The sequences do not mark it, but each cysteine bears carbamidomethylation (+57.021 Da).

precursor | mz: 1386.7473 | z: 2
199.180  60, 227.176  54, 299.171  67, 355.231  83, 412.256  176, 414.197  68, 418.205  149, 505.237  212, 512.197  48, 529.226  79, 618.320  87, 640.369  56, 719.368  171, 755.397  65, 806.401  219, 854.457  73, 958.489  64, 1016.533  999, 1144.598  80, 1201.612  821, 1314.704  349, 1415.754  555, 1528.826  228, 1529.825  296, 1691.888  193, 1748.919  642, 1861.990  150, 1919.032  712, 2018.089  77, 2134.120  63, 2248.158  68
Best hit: ILQGLDDVGLGYLTLGQPLSTLSGGER
Probability correct: 0.99
Other contenders: none
Mods: none | Theoretical neutral mass: 2771.4705 Da | Error: +3.4 ppm | Observed mass: 2771.480 Da
Annotated peaks: 418.205 y4, 505.237 y5, 618.320 y6, 719.368 y7, 806.401 y8, 1016.533 y10, 1144.598 y11, 1201.612 y12, 1314.704 y13, 1415.754 y14, 1528.826 y15, 1691.888 y16, 1748.919 y17, 1861.990 y18, 1919.032 y19, 2018.089 y20, 2248.158 y22, 227.176 b2, 355.231 b3, 412.256 b4, 640.369 b6, 755.397 b7, 854.457 b8, 199.180 a2, 299.171 int. LQG, 414.197 int. QGLD, 1529.825 y15 13C

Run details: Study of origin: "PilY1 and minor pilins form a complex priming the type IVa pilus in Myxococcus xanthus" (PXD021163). Species sampled: Myxococcus xanthus DK 1622. Sample details: strain: DK1622 derivative. The digest was prepared with trypsin. Spectra from Q Exactive.